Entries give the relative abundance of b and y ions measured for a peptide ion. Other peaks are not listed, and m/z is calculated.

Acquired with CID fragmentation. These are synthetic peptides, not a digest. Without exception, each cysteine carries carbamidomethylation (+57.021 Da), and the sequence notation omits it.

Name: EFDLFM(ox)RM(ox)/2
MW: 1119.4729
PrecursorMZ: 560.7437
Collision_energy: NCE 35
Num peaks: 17
166.053 11 y1+
277.118 10 b2+
308.633 2 y4++
322.154 29 y2+
365.175 13 y5++
392.145 7 b3+
422.688 18 y6++
469.190 71 y3+
478.221 11 b7++
496.222 11 y7++
505.229 14 b4+
616.258 100 y4+
652.298 4 b5+
729.342 15 y5+
799.333 3 b6+
844.369 35 y6+
955.434 30 b7+

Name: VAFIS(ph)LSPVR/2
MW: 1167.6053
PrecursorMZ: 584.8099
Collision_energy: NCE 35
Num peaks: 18
171.113 1 b2+
175.119 3 y1+
274.187 3 y2+
286.182 2 y5++
318.181 23 b3+
369.681 1 y6++
371.240 17 y3+
426.223 3 y7++
431.265 15 b4+
499.757 45 y8++
535.276 100 y9++
571.356 2 y5+
711.348 2 b6+
738.355 64 y6+
798.380 1 b7+
851.439 21 y7+
994.501 2 b9+
998.507 11 y8+

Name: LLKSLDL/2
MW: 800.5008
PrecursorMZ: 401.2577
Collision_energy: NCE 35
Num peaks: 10
132.102 6 y1+
227.175 29 b2+
247.129 9 y2+
335.710 8 b6++
355.270 1 b3+
447.245 2 y4+
555.386 7 b5+
575.340 100 y5+
670.413 26 b6+
688.424 14 y6+